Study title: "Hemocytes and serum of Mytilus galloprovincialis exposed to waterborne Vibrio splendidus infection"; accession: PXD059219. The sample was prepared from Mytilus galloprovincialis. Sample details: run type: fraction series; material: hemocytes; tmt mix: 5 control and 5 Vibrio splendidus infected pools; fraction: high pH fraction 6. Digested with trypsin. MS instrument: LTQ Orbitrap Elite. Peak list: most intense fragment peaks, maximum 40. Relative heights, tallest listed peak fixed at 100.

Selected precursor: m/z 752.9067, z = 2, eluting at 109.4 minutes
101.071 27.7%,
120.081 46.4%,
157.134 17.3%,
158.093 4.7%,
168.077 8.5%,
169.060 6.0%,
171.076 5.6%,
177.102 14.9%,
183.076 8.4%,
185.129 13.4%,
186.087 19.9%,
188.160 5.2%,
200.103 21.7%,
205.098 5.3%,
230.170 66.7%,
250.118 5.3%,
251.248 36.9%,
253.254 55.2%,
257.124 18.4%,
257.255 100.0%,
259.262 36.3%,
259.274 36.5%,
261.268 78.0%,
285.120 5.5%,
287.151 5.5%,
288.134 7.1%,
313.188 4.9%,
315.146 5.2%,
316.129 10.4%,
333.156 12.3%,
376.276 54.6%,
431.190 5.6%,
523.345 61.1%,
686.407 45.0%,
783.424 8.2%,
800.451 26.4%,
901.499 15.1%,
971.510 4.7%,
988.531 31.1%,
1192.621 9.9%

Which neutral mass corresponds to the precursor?
1503.799 Da [(m/z − 1.00728) × 2].

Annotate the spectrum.
376.276: y1+, 523.345: y2+, 686.407: y3+, 800.451: y4+, 901.499: y5+, 988.531: y6+, 1192.621: y8+, 185.129: b2+, 313.188: b3+, 783.424: y4-NH3+, 971.510: y6-NH3+, 157.134: a2+, 257.124: internal AQG, 333.156: internal QGF, 101.071: Imm-Q, 120.081: Imm-F, 230.170: cleaved tag

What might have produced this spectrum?
IAQGFSTNYFK[+229.1629]
Assignment confidence: 0.99